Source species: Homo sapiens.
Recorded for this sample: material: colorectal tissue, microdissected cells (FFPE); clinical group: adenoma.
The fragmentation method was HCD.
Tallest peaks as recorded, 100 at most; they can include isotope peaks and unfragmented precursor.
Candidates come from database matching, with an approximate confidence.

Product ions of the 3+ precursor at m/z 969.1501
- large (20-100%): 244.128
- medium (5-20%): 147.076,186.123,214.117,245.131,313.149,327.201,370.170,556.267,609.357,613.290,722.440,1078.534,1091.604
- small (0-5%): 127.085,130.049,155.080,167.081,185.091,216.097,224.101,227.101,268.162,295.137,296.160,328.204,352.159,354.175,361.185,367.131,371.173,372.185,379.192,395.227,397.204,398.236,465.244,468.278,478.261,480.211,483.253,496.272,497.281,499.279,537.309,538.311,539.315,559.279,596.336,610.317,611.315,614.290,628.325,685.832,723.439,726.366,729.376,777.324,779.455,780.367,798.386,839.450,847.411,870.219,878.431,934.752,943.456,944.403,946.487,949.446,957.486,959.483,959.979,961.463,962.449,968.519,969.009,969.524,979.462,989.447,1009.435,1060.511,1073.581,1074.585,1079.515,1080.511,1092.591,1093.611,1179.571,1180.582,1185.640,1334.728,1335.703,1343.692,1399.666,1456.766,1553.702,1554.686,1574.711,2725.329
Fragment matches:
147.076,y1
244.128,y2
372.185,y3
556.267,y5
613.290,y6
726.366,y7
839.450,y8
1334.728,y13
214.117,b2
327.201,b3
398.236,b4
499.279,b5
628.325,b6
729.376,b7
979.462,b9
1078.534,b10
1179.571,b11
130.049,y1-NH3
227.101,y2-NH3
354.175,y3-H2O
610.317,b6-H2O
798.386,b8-H2O
961.463,b9-H2O
962.449,b9-NH3
1553.702,b15-H2O
1554.686,b15-NH3
186.123,a2
127.085,internal GP-CO
155.080,internal GP
167.081,internal PS-H2O
185.091,internal PS
216.097,internal SQ
268.162,internal LGP
295.137,internal PSQ-H2O
296.160,internal PPT
313.149,internal PSQ
370.170,internal GPSQ
397.204,internal PPTT
496.272,internal PPTTV
609.357,internal PPTTVI
245.131,y2 13C
328.204,b3 13C
371.173,internal GPSQ 13C
611.315,b6-H2O 13C
614.290,y6 13C
1180.582,b11 13C
First choice: NVIATETSYVTGSTM[+15.9949]PPTTVILGPSQPQ
Match confidence: near certain
Protein: Desmoglein-2 (DSG2, Q14126) | Measured neutral mass: 2904.428 Da